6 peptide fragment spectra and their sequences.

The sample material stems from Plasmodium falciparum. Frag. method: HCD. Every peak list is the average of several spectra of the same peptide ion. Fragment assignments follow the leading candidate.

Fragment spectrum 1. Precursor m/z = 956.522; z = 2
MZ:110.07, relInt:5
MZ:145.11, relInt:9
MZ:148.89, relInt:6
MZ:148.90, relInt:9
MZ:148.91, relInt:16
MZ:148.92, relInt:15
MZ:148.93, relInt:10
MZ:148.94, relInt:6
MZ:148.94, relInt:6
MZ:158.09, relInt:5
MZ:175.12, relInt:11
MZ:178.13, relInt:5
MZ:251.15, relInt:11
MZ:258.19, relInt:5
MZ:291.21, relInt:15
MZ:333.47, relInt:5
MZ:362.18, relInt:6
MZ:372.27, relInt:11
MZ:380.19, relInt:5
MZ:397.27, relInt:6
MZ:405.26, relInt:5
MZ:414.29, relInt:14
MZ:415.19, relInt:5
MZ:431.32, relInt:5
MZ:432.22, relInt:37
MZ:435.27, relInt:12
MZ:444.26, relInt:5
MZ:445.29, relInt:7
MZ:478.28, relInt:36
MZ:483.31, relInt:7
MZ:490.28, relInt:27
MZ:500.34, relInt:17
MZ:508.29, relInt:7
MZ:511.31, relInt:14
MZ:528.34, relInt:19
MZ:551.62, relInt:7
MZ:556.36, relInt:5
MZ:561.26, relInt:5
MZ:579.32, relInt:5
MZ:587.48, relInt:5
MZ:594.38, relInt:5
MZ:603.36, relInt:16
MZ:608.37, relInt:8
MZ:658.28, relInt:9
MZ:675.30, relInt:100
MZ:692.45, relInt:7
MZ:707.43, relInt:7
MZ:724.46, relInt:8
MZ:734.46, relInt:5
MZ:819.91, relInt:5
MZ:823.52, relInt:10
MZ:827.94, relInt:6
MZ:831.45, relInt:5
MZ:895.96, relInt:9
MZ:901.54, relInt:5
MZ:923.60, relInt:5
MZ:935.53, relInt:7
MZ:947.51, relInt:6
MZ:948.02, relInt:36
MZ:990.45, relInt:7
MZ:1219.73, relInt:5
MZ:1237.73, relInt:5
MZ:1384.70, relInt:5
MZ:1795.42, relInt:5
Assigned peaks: {"175.12": "y1 +R", "432.22": "y4 +GAE", "561.26": "y5 +E", "675.30": "y6 +N", "990.45": "y9 +SID", "1384.70": "y13", "258.19": "b1 +[iTRAQ4plex]-L", "414.29": "b2 +R", "528.34": "b3 +N", "724.46": "b5 +PV", "823.52": "b6 +V", "1237.73": "b10", "158.09": "y1-NH3", "415.19": "y4-NH3", "658.28": "y6-NH3", "397.27": "b2-NH3", "511.31": "b3-NH3", "608.37": "b4-NH3", "707.43": "b5-NH3", "1219.73": "b10-H2O", "500.34": "a3", "947.51": "prec-H2O++", "948.02": "prec-NH3++", "145.11": "tag ion"}
Proposed sequence: [iTRAQ4plex]-LRNPVVVSIDNEGAER (0.99)
Order not fixed by the main ion series: P4-V5, S8-D10, G13-E15

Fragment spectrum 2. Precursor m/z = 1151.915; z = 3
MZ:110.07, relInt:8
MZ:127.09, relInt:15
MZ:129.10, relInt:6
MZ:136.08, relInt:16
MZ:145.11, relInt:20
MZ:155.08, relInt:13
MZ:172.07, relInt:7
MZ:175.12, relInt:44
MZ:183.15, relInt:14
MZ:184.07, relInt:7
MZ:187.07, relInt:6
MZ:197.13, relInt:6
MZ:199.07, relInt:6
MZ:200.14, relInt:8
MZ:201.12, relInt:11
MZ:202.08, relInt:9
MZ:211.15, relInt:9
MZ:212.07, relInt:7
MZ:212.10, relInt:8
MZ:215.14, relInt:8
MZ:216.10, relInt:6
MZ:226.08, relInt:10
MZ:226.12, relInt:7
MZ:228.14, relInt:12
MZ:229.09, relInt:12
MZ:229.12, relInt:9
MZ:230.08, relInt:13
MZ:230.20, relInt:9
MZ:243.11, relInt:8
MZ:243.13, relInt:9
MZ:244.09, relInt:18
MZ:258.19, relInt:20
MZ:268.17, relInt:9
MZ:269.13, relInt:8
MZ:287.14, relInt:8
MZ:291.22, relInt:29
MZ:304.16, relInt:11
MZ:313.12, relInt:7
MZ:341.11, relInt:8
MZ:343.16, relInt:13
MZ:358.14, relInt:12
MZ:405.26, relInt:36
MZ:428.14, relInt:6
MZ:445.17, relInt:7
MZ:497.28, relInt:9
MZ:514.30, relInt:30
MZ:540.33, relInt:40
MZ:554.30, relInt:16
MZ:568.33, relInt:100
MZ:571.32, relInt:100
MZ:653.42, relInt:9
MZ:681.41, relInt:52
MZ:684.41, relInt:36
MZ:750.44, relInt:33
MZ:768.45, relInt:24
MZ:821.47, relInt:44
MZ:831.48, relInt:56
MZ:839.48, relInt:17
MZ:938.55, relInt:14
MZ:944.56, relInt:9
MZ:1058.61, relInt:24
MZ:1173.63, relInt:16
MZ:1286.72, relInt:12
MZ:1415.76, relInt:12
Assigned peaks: {"175.12": "y1 +R", "304.16": "y2 +E", "514.30": "y4 +PI", "571.32": "y5 +G", "684.41": "y6 +L", "831.48": "y7 +F", "944.56": "y8 +I", "1058.61": "y9 +N", "1173.63": "y10 +D", "1286.72": "y11 +L", "1415.76": "y12 +E", "258.19": "b1 +[iTRAQ4plex]-I", "405.26": "b2 +F", "568.33": "b3 +Y", "681.41": "b4 +I", "768.45": "b5 +S", "839.48": "b6 +A", "938.55": "b7 +V", "287.14": "y2-NH3", "497.28": "y4-NH3", "554.30": "y5-NH3", "750.44": "b5-H2O", "821.47": "b6-H2O", "230.20": "a1", "540.33": "a3", "653.42": "a4", "127.09": "internal-GP-CO", "155.08": "internal-GP", "183.15": "internal-PI-CO", "184.07": "internal-SN-H2O", "187.07": "internal-EG", "200.14": "internal-NI-CO", "201.12": "internal-IS", "202.08": "internal-SN", "211.15": "internal-PI", "215.14": "internal-IE-CO", "216.10": "internal-NE-CO", "226.08": "internal-NE-H2O", "228.14": "internal-NI", "229.09": "internal-NN", "229.12": "internal-DI", "230.08": "internal-DN", "243.11": "internal-NQ", "243.13": "internal-IE", "244.09": "internal-NE", "268.17": "internal-LGP", "343.16": "internal-LDN", "358.14": "internal-NNE", "445.17": "internal-SNQD", "136.08": "immonium Y", "145.11": "tag ion"}
Proposed sequence: [iTRAQ4plex]-IFYISAVNNEGESNQDIELDNIFLGPIER (0.99)
Order not fixed by the main ion series: N8-I17, P26-I27

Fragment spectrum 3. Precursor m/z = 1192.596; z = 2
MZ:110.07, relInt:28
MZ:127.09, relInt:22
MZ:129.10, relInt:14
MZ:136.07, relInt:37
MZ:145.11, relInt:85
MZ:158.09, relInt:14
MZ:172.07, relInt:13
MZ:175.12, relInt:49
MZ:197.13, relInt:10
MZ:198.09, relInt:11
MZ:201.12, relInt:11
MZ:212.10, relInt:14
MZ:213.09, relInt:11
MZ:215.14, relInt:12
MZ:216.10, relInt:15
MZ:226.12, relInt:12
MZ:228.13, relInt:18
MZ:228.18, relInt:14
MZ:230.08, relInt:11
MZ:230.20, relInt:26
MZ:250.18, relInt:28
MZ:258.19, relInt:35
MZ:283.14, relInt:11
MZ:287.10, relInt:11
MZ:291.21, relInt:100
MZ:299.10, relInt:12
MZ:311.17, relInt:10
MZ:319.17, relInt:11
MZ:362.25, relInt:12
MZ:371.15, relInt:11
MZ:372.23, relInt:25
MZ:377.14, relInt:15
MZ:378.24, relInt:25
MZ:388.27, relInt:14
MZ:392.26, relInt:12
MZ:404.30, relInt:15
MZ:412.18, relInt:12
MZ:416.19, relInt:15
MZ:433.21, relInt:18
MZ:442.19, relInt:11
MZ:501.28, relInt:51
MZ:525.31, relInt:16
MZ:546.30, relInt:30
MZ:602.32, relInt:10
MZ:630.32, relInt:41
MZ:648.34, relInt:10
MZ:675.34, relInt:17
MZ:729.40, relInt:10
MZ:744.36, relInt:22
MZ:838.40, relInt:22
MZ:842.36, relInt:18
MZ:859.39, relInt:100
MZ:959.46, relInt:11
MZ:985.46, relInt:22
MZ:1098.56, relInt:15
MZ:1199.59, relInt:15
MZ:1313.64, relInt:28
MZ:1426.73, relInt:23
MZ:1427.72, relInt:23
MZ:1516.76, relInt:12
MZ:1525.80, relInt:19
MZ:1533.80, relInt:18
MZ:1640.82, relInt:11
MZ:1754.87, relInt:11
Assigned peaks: {"175.12": "y1 +R", "319.17": "y3 +GS", "433.21": "y4 +N", "546.30": "y5 +I", "675.34": "y6 +E", "838.40": "y7 +Y", "985.46": "y8 +F", "1098.56": "y9 +L", "1199.59": "y10 +T", "1313.64": "y11 +N", "1426.73": "y12 +I", "1525.80": "y13 +V", "1640.82": "y14 +D", "1754.87": "y15 +N", "258.19": "b1 +[iTRAQ4plex]-I", "372.23": "b2 +N", "501.28": "b3 +E", "630.32": "b4 +E", "744.36": "b5 +N", "859.39": "b6 +D", "158.09": "y1-NH3", "416.19": "y4-NH3", "842.36": "b6-NH3", "230.20": "a1", "602.32": "a4", "172.07": "internal-NG", "197.13": "internal-TL-H2O", "198.09": "internal-NT-H2O", "215.14": "internal-TL", "216.10": "internal-NT", "228.13": "internal-IN", "230.08": "internal-ND", "136.07": "immonium Y", "145.11": "tag ion", "1427.72": "y12 M+1"}
Proposed sequence: [iTRAQ4plex]-INEENDVINTLFYEINGSR (0.99)
Order not fixed by the main ion series: G17-S18

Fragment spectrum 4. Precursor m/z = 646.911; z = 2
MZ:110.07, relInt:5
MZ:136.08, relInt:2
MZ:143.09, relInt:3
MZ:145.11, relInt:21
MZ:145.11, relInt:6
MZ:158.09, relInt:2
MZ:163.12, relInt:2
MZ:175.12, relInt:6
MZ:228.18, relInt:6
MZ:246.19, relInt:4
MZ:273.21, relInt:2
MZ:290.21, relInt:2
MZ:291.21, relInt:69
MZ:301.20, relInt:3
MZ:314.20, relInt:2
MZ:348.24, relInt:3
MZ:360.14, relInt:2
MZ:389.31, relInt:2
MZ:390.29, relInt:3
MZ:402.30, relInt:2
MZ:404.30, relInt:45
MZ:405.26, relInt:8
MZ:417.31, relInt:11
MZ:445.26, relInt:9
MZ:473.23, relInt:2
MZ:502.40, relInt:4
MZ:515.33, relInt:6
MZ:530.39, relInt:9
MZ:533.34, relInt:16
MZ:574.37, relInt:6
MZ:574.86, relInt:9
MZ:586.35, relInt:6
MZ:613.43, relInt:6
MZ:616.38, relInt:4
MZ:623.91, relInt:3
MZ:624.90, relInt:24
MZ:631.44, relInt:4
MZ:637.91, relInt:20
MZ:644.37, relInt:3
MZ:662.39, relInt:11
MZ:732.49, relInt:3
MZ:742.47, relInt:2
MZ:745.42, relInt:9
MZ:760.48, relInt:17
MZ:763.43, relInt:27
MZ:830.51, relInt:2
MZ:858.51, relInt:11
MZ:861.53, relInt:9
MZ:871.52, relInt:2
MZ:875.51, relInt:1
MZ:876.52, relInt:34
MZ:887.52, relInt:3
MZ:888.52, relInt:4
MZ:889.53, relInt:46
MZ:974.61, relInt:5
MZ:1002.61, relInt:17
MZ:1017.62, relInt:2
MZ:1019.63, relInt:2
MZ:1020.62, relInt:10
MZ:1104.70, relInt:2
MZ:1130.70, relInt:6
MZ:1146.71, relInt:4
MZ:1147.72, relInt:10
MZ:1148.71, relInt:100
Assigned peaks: {"291.21": "y1 +K[iTRAQ4plex]", "404.30": "y2 +I", "533.34": "y3 +E", "662.39": "y4 +E", "763.43": "y5 +T", "876.52": "y6 +L", "417.31": "b1 +[iTRAQ4plex]-K[iTRAQ4plex]", "530.39": "b2 +L", "631.44": "b3 +T", "760.48": "b4 +E", "889.53": "b5 +E", "445.26": "b5++", "1002.61": "b6 +I", "273.21": "y1-H2O", "515.33": "y3-H2O", "644.37": "y4-H2O", "745.42": "y5-H2O", "858.51": "y6-H2O", "613.43": "b3-H2O", "742.47": "b4-H2O", "871.52": "b5-H2O", "389.31": "a1", "502.40": "a2", "732.49": "a4", "861.53": "a5", "974.61": "a6", "637.91": "prec-H2O++", "360.14": "internal-TEE", "473.23": "internal-LTEE", "145.11": "tag ion"}
Proposed sequence: [iTRAQ4plex]-K[iTRAQ4plex]LTEEIK[iTRAQ4plex] (0.99)
From protein: Merozoite surface protein 1 (MSP1, Q8I0U8); Order not fixed by the main ion series: none

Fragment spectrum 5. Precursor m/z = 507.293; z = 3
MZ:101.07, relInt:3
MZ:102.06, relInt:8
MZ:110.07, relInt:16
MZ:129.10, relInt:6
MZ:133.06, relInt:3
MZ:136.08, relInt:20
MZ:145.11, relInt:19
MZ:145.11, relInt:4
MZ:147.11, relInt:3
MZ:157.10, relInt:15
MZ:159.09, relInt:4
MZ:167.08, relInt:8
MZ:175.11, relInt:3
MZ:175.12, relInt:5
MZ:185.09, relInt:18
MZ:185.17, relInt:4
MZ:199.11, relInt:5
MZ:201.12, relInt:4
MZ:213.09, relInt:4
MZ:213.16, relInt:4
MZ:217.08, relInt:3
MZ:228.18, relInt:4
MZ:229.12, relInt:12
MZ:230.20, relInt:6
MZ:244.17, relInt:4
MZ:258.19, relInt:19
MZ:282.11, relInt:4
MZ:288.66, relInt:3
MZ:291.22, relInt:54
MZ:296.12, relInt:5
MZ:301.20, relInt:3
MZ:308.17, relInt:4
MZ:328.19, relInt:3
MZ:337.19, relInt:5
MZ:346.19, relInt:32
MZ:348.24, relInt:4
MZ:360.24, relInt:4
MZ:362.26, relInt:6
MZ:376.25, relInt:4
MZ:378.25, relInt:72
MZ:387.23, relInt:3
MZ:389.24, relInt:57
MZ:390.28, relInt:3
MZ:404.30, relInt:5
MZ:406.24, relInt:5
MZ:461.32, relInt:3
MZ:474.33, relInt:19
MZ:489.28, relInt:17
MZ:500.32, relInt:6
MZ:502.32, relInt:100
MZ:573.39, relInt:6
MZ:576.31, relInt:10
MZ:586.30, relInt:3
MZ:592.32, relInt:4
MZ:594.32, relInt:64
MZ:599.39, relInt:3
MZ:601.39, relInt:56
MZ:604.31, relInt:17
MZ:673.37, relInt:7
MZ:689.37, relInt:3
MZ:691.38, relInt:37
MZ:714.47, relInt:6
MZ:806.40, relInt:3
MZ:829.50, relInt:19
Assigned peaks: {"291.22": "y1 +K[iTRAQ4plex]", "378.25": "y2 +S", "594.32": "y4 +SE", "691.38": "y5 +P", "346.19": "y5++", "806.40": "y6 +D", "258.19": "b1 +[iTRAQ4plex]-L", "389.24": "b2 +M", "502.32": "b3 +I", "601.39": "b4 +V", "714.47": "b5 +L", "829.50": "b6 +D", "360.24": "y2-H2O", "489.28": "y3-H2O", "576.31": "y4-H2O", "288.66": "y4-H2O++", "673.37": "y5-H2O", "337.19": "y5-H2O++", "230.20": "a1", "474.33": "a3", "573.39": "a4", "157.10": "internal-PS-CO", "167.08": "internal-PS-H2O", "185.09": "internal-PS", "185.17": "internal-IV-CO", "201.12": "internal-LD-CO", "213.09": "internal-DP", "213.16": "internal-IV", "217.08": "internal-SE", "229.12": "internal-LD", "328.19": "internal-VLD", "102.06": "immonium E", "145.11": "tag ion"}
Proposed sequence: [iTRAQ4plex]-LMIVLDPSESK[iTRAQ4plex] (0.99)
Order not fixed by the main ion series: S8-E9

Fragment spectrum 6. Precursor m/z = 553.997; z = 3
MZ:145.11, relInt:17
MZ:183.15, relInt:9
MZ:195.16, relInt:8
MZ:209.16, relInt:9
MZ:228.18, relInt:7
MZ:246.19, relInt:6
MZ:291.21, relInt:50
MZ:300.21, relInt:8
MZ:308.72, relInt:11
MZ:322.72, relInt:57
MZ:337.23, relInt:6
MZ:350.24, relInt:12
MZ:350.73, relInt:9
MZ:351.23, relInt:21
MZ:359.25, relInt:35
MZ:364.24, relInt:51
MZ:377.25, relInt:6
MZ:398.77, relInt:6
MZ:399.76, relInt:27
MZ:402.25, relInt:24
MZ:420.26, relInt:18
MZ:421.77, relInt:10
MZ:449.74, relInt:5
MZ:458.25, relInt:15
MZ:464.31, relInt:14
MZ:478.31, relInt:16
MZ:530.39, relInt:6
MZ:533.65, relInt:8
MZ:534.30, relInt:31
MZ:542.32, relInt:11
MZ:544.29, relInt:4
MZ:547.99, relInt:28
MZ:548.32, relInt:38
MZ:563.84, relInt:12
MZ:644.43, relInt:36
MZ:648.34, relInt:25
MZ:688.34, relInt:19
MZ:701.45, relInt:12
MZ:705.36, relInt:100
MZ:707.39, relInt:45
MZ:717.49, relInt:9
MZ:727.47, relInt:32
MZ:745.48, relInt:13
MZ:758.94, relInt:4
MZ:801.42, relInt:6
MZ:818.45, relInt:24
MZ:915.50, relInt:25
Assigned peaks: {"291.21": "y1 +K[iTRAQ4plex]", "420.26": "y2 +E", "534.30": "y3 +N", "648.34": "y4 +N", "705.36": "y5 +G", "818.45": "y6 +L", "915.50": "y7 +P", "458.25": "y7++", "209.16": "b1++ +[iTRAQ4plex]-K[iTRAQ4plex]", "530.39": "b2 +L", "644.43": "b3 +N", "322.72": "b3++", "745.48": "b4 +T", "421.77": "b5++ +P", "478.31": "b6++ +L", "563.84": "b8++ +GN", "402.25": "y2-H2O", "688.34": "y5-NH3", "801.42": "y6-NH3", "449.74": "y7-NH3++", "727.47": "b4-H2O", "364.24": "b4-H2O++", "717.49": "a4", "547.99": "prec-H2O+++", "548.32": "prec-NH3+++", "145.11": "tag ion"}
Proposed sequence: [iTRAQ4plex]-K[iTRAQ4plex]LNTPLGNNEK[iTRAQ4plex] (0.99)
Order not fixed by the main ion series: none